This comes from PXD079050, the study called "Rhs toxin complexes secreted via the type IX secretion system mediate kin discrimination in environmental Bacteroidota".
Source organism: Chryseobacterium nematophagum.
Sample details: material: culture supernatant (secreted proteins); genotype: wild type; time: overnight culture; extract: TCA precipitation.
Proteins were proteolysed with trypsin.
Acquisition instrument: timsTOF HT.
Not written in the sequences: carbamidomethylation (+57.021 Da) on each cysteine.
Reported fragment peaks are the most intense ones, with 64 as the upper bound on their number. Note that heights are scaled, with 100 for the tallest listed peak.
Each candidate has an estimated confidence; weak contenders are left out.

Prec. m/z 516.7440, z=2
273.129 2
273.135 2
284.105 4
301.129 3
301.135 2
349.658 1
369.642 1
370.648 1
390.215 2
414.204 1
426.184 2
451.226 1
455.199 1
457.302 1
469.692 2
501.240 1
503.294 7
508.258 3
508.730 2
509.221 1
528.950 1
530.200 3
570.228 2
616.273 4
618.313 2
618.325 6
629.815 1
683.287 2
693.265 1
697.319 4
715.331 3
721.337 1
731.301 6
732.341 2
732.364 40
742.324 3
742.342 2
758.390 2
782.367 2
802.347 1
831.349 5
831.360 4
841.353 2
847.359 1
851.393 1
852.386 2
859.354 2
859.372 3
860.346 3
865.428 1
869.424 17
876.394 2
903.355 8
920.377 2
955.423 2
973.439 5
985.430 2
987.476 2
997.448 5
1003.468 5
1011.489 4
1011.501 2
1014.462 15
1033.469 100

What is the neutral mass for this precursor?
Neutral mass = 2 × (m/z − 1.00728) = 1031.473 Da.

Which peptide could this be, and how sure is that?
YHNDLNTR (confidence 99%)

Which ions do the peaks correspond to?
mz,ion
273.135,a2+
301.129,b2+
390.215,y3+
503.294,y4+
530.200,b4+
618.325,y5+
715.331,y6-NH3+
732.364,y6+
841.353,b7-NH3+
869.424,y7+

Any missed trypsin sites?
Missed sites: 0.

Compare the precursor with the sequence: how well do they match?
Since the calculated m/z is 516.7465, the error works out to -4.8 ppm.

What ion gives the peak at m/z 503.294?
Assignment for m/z 503.294: y4+, i.e. the last 4 residues (LNTR), charge 1+.